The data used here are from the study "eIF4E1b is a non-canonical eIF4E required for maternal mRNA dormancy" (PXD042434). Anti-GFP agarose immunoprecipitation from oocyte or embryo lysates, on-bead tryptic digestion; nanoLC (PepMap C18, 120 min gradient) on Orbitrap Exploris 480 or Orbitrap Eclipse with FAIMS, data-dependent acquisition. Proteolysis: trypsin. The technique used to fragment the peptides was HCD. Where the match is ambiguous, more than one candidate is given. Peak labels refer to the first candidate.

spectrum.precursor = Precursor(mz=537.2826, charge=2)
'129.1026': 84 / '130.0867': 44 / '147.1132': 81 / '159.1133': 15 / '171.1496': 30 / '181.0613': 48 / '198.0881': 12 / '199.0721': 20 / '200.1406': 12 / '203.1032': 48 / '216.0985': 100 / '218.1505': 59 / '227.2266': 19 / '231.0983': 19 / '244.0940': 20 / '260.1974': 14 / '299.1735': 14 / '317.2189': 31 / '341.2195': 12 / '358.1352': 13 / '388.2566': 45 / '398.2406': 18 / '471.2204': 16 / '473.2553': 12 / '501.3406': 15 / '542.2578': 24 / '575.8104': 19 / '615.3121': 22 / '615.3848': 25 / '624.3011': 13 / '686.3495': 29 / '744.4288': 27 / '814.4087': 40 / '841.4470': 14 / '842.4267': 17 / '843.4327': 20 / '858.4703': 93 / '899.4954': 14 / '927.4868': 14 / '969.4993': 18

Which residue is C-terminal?
Residue: lysine (K).

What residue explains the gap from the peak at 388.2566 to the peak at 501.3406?
The difference is 113.0840, which corresponds to leucine or isoleucine (L/I), residue mass 113.0841.

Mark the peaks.
216.0985 b2, 858.4703 y8, 129.1026 y1-H2O, 147.1132 y1, 218.1505 y2, 388.2566 y4, 130.0867 y1-NH3, 317.2189 y3, 744.4288 y7, 615.3848 y6, 199.0721 b2-NH3, 244.0940 int. NE, 969.4993 y9-NH3, 398.2406 int. NLAV, 471.2204 int. NENL, 501.3406 y5, 299.1735 int. NLA, 841.4470 y8-NH3, 358.1352 int. NEN, 198.0881 b2-H2O, 200.1406 y2-H2O

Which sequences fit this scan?
1. SQNENLAVAK (99%)

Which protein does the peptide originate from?
Unconventional myosin-Vb (myo5b, A0A8M9P3E4), residues 940 to 949.